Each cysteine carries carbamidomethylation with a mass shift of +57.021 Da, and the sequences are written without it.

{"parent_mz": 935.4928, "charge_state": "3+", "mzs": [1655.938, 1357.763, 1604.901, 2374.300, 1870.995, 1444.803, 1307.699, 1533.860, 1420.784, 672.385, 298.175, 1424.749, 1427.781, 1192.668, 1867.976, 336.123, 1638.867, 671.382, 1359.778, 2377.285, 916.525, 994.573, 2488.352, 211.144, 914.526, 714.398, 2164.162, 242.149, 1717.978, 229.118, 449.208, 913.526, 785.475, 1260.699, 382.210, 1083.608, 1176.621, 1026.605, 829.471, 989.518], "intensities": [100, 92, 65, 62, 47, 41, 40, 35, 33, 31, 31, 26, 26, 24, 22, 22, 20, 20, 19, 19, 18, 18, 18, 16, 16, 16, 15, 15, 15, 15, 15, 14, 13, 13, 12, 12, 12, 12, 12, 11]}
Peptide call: VEVLAEEAHVVTPMSEFAGQIHAIVK
Posterior probability: 0.35
Not ruled out: -
Peak identities:
m/z 229.118: b2
m/z 1176.621: b11
m/z 2164.162: y20

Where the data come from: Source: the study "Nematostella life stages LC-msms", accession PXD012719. organism=Nematostella vectensis. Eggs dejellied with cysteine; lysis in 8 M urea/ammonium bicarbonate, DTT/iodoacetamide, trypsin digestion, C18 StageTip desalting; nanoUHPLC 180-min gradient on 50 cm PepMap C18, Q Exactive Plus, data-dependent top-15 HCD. Proteolysis was carried out with trypsin. Peaks come from MaxQuant's processed lists, in which most multiply charged fragments are given as 1+.